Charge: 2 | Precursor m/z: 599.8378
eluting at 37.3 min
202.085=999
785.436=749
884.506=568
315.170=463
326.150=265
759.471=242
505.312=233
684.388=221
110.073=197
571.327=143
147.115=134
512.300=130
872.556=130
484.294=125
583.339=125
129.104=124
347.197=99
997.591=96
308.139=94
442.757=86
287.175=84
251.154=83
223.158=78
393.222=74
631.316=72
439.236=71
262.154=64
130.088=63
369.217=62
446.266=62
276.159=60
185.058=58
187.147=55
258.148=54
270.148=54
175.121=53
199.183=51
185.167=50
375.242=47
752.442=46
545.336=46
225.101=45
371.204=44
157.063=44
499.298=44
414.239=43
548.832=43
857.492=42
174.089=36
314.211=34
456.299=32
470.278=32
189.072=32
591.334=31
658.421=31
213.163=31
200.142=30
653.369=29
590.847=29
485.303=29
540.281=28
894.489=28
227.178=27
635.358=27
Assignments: 175.121 [y1 +R], 262.154 [y2 +S], 375.242 [y3 +I], 512.300 [y4 +H], 583.339 [y5 +A], 684.388 [y6 +T], 785.436 [y7 +T], 393.222 [y7²⁺], 884.506 [y8 +V], 442.757 [y8²⁺], 997.591 [y9 +I], 499.298 [y9²⁺], 202.085 [b2 +SN], 315.170 [b3 +I], 414.239 [b4 +V], 185.058 [b2-NH3], 174.089 [a2], 287.175 [a3], 185.167 [int. IV-CO], 213.163 [int. IV], 223.158 [int. HI-CO], 251.154 [int. HI], 314.211 [int. IVT], 110.073 [immonium H]
Proposed peptides:
* SNIVTTAHISR [99%]
Mass error: +12.1 ppm
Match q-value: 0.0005
Precursor neutral mass: 1197.661 Da
Termini: one end was not made by the enzyme

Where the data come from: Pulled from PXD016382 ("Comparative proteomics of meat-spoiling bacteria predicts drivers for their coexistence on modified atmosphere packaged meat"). Sample details: material: bacterial cells; medium: meat simulation medium; time: exponential growth phase. Cleaved with trypsin. Spectra were recorded on Q Exactive HF-X using HCD fragmentation.